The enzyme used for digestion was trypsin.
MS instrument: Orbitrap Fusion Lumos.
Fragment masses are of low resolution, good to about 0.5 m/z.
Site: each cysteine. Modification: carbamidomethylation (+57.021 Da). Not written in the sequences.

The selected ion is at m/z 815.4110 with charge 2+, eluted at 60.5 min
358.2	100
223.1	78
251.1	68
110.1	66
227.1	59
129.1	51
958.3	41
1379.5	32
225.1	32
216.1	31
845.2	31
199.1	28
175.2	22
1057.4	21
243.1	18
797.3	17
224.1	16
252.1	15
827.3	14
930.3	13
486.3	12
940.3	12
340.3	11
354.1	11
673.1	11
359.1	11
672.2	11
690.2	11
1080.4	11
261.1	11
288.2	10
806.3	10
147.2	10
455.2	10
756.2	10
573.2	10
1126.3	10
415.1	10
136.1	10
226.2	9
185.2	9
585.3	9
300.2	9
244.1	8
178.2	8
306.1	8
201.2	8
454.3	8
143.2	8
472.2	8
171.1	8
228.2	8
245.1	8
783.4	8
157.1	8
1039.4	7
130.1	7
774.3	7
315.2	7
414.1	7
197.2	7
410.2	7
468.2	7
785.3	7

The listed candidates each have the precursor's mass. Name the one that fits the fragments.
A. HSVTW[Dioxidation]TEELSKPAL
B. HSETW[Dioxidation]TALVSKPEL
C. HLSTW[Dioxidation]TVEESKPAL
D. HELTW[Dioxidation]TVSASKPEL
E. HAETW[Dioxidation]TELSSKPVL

B. The b and y ions that match come to 2 for A, 14 for B, 4 for C, 5 for D and 0 for E.

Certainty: strong
Fragment ions: 197.2 = a2; 225.1 = b2; 243.1 = y2-H2O; 261.1 = y2; 354.1 = b3; 358.2 = y3; 359.1 = y3 isotope; 414.1 = b7-H2O++; 455.2 = b4; 468.2 = y4-H2O; 486.3 = y4; 573.2 = y5; 672.2 = y6; 673.1 = b5; 756.2 = b6-H2O; 774.3 = b6; 785.3 = y7; 806.3 = parent-H2O++; 827.3 = b7-H2O; 845.2 = b7; 930.3 = a8; 958.3 = b8; 1039.4 = b9-H2O; 1057.4 = b9